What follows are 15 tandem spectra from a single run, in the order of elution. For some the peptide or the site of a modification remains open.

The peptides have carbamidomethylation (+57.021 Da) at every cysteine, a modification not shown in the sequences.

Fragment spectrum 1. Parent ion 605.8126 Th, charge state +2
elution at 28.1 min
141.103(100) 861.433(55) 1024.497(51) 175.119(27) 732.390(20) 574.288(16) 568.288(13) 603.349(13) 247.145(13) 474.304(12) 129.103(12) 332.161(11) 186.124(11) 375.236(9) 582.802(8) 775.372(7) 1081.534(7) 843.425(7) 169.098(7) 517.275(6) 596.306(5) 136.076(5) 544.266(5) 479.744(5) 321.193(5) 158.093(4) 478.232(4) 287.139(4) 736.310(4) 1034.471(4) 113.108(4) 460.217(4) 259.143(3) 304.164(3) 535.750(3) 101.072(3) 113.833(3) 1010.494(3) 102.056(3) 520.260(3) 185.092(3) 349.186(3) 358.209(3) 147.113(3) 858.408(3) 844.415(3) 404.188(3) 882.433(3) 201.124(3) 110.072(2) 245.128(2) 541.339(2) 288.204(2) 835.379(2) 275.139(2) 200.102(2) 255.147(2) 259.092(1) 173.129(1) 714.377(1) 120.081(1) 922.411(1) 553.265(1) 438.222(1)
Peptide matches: unknown

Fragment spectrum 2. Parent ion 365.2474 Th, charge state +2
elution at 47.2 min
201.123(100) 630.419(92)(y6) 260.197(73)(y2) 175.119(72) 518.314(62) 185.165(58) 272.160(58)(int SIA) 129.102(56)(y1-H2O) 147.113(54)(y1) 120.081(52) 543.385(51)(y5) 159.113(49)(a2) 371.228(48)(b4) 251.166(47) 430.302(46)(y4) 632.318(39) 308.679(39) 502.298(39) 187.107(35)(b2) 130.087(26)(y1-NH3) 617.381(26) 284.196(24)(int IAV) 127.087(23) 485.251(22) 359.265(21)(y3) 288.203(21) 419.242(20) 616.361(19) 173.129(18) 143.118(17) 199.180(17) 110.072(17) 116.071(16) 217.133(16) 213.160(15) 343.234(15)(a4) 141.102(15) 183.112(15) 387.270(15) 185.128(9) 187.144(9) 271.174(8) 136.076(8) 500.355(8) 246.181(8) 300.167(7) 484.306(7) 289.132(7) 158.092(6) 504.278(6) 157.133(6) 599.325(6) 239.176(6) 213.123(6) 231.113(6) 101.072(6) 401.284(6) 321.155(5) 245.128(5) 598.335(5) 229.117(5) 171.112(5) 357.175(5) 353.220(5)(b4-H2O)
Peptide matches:
#1 VSIAVIK - strong, 95%
Molecular formula: C34H64N8O9
Backbone bonds with an ion: 6 of 6
Order taken from the database: none

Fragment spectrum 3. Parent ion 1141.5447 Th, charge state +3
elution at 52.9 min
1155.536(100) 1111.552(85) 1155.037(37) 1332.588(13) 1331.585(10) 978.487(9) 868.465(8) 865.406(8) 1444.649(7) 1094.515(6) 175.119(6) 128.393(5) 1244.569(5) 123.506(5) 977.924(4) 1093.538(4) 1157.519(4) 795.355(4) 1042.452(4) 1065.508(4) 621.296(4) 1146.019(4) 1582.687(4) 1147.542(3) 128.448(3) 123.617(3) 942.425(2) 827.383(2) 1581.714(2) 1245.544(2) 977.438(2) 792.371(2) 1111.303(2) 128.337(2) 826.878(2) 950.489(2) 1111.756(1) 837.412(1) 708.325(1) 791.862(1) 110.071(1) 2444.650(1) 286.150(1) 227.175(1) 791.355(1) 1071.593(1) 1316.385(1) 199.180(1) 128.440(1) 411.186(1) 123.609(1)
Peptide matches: none found

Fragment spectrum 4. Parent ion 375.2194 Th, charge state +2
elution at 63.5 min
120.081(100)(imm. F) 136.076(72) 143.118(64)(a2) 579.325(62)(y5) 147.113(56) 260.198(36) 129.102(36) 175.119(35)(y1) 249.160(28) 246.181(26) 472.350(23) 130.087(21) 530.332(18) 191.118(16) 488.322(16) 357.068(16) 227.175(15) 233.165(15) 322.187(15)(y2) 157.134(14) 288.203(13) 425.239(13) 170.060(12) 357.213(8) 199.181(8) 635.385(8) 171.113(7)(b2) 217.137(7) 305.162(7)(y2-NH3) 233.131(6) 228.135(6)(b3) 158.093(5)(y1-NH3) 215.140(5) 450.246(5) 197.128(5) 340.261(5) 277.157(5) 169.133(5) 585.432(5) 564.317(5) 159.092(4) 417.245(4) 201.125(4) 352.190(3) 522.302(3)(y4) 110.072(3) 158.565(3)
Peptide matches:
#1 GLGSLFR - very weak, 35%
#2 something else - moderate, 65%

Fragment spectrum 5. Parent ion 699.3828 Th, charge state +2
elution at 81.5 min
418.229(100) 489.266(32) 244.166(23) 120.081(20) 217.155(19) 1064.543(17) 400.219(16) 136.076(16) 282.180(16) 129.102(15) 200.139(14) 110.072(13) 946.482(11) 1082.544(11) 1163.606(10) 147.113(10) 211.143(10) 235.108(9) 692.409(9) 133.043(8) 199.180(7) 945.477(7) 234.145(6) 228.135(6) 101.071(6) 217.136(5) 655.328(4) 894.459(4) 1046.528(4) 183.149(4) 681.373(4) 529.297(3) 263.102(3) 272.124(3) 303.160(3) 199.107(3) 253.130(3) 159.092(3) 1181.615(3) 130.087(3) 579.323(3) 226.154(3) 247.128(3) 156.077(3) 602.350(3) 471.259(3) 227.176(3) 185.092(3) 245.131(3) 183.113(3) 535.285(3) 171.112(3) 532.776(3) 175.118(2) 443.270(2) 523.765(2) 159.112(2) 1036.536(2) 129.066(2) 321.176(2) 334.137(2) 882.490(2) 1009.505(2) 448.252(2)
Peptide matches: none found

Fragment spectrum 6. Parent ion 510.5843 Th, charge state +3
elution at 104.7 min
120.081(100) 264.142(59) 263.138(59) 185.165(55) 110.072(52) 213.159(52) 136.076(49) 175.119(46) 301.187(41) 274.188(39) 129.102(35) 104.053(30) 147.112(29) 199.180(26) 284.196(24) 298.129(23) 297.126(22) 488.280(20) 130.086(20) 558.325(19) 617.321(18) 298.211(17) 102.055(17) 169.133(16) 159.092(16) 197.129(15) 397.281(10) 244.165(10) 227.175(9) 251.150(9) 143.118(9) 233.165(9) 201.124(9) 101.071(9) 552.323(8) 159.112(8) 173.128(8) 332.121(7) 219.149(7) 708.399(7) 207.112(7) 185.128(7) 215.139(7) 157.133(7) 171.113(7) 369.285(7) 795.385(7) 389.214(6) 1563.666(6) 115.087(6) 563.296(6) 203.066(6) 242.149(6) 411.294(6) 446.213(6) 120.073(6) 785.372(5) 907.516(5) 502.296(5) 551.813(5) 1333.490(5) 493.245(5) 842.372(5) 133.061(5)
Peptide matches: unknown

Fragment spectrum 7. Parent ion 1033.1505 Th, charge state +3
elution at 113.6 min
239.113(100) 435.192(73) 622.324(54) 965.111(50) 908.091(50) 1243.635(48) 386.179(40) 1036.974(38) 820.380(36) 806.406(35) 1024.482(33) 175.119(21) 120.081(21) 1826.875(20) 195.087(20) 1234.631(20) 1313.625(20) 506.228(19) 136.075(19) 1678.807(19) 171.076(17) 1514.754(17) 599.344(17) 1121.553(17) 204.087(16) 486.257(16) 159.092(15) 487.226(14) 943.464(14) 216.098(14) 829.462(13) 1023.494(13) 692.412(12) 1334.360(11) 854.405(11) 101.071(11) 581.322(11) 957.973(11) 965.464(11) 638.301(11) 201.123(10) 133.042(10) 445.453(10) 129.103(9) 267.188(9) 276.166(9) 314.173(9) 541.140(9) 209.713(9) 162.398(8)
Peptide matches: unidentified

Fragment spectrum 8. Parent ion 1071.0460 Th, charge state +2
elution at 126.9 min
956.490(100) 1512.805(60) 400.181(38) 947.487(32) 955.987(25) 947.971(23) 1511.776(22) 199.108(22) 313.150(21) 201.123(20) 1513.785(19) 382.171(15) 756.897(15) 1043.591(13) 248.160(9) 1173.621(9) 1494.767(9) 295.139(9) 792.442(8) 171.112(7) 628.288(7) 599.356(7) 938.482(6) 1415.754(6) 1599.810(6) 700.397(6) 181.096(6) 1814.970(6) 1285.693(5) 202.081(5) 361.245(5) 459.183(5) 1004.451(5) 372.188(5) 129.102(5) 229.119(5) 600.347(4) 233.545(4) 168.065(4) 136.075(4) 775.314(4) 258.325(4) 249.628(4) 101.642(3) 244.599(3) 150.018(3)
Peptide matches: unidentified

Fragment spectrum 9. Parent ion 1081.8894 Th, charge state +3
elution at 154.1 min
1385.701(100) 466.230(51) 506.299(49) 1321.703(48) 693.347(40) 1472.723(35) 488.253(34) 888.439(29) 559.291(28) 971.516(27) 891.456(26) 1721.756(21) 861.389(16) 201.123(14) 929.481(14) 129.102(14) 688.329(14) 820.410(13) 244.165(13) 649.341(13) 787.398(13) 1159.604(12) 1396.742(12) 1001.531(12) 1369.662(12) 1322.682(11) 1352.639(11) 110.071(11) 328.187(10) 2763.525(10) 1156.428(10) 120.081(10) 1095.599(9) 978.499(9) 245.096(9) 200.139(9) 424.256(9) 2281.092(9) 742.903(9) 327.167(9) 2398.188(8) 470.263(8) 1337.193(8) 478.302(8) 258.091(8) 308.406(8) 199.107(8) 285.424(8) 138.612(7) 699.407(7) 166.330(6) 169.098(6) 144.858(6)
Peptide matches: none found

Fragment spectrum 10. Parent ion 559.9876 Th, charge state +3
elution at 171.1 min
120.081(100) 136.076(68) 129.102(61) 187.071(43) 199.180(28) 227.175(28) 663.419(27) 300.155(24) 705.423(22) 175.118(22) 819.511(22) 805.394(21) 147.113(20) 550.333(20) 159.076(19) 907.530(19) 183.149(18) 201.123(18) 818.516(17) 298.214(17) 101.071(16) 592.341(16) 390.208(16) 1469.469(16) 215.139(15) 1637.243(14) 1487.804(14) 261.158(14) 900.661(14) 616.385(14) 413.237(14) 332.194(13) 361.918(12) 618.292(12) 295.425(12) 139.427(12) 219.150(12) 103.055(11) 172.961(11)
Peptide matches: unidentified

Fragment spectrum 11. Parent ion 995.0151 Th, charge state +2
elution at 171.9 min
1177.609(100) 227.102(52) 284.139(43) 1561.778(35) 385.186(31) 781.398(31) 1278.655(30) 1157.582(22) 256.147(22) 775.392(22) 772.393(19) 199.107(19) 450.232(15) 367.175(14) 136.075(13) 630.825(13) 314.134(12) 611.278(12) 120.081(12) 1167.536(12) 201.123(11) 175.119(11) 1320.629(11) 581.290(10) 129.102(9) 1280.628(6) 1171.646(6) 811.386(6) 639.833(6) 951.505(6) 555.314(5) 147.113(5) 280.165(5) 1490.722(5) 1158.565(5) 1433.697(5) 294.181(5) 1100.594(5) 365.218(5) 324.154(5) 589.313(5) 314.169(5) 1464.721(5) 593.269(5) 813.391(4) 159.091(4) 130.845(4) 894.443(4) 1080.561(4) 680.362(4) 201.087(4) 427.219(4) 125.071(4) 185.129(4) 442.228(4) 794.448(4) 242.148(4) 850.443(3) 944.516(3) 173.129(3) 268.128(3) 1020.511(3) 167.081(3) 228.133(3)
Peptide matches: unidentified

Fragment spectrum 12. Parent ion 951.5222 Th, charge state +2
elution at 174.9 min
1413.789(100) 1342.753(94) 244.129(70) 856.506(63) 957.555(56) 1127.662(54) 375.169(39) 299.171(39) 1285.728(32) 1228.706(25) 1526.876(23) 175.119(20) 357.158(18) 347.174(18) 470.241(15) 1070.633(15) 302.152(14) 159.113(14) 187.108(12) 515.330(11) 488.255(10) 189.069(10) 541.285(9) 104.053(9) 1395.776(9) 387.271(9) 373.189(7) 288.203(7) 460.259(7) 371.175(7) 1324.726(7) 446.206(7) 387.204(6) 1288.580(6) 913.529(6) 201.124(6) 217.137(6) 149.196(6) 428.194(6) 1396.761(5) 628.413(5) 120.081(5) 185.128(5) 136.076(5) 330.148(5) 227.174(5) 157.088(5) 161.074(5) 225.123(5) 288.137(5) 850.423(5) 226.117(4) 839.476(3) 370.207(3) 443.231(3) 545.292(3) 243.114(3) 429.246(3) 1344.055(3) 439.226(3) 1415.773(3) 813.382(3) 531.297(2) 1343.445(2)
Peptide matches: unassigned

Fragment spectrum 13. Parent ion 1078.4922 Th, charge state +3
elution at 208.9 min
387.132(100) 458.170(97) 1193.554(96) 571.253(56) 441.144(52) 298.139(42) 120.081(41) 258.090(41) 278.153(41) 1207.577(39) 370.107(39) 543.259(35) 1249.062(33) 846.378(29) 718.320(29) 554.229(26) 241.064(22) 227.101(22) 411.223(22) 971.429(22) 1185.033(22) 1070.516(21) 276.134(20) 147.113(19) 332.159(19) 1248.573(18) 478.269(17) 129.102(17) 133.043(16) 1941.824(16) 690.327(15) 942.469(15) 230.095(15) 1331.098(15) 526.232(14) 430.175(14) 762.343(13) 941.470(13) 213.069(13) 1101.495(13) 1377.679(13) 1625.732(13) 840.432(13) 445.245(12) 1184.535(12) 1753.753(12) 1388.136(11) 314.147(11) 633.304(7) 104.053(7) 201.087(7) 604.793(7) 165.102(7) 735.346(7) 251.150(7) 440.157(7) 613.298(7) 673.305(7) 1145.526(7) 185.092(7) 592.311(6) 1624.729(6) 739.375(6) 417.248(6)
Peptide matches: no confident match

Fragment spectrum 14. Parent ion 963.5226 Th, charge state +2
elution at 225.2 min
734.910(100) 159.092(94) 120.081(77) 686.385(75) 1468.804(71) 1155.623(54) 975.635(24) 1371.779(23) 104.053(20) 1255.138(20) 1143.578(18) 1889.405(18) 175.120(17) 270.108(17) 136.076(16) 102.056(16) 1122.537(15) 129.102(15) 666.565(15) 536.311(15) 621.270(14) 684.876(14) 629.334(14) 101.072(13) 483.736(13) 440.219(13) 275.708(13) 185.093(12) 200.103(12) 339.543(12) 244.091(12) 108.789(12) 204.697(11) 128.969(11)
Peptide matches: no peptide assigned

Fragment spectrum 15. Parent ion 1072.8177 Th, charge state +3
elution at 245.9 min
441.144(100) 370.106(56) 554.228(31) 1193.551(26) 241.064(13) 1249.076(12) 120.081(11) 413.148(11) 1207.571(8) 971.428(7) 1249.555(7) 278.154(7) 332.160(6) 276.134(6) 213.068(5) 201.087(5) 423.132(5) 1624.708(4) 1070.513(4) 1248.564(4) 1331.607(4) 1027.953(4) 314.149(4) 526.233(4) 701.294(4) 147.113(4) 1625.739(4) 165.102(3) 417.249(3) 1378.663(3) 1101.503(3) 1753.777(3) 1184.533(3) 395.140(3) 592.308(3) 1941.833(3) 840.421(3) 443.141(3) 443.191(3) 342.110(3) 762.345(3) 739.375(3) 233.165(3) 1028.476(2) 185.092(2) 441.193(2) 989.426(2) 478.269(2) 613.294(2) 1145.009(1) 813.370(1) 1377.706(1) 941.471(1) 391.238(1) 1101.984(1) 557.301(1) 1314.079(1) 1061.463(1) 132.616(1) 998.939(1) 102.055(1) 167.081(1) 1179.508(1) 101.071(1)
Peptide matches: no peptide assigned

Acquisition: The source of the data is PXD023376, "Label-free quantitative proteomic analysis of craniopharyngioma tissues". Sample origin: Homo sapiens. Sample details: material: tumor tissue; clinical group: adamantinomatous craniopharyngioma. Digestion was done with trypsin. Mass spectrometer Q Exactive Plus, fragmentation HCD.